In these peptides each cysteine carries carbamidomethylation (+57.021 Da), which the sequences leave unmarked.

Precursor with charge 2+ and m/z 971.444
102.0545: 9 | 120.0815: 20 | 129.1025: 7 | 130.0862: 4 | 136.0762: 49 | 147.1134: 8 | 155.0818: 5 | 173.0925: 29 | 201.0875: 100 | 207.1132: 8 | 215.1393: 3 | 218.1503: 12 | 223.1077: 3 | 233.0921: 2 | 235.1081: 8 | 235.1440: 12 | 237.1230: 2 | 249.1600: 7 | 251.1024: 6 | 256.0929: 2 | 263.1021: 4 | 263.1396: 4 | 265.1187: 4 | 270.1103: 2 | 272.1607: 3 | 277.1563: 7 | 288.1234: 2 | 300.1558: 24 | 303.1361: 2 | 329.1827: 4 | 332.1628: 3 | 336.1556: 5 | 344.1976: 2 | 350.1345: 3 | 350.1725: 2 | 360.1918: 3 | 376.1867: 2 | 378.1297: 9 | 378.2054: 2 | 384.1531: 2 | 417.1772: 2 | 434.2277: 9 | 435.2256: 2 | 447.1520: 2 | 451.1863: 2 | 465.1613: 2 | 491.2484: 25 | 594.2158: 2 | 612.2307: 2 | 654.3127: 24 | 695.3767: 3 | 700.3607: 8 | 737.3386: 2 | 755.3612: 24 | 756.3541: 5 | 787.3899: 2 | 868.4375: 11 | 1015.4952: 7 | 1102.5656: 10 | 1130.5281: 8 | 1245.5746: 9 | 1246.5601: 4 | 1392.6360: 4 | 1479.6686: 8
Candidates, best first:
* AEVYSFDDFLTYGSEAK: near certain
PTMs: none
Bond coverage: 13 of 16
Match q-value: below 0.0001
Precursor neutral mass: 1940.873 Da
Order not fixed by the main ion series: A1-E2, D8-F9, S14-E15
Assignments: {"102.0545": "immonium E", "120.0815": "immonium F", "129.1025": "y1-H2O", "130.0862": "y1-NH3", "136.0762": "immonium Y", "147.1134": "y1", "173.0925": "a2", "201.0875": "b2", "207.1132": "int(SF-CO)", "215.1393": "int(LT)", "218.1503": "y2", "223.1077": "int(YS-CO)", "233.0921": "int(YS-H2O)", "235.1081": "int(SF)", "235.1440": "int(VY-CO)", "237.1230": "int(TY-CO)", "251.1024": "int(YS)", "263.1021": "int(FD)", "263.1396": "int(VY)", "265.1187": "int(TY)", "272.1607": "a3", "300.1558": "b3", "329.1827": "y3-H2O", "332.1628": "int(VYS-H2O)", "350.1345": "int(SFD)", "350.1725": "int(VYS)", "360.1918": "int(LTY-H2O)", "376.1867": "int(DFL)", "378.1297": "int(FDD)", "378.2054": "int(LTY)", "434.2277": "y4", "435.2256": "int(LTYG)", "465.1613": "int(SFDD)", "491.2484": "y5", "654.3127": "y6", "755.3612": "y7", "868.4375": "y8", "1130.5281": "y10", "1245.5746": "y11", "1392.6360": "y12", "1479.6686": "y13"}

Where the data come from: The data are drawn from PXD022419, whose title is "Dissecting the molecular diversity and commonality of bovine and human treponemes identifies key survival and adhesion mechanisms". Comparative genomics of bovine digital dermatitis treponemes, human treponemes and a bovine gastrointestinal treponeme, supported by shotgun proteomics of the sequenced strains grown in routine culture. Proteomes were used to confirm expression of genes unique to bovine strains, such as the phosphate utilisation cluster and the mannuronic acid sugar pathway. Recorded for this sample: material: cell pellet. The proteins had been digested by trypsin. The instrument in this experiment was Q Exactive.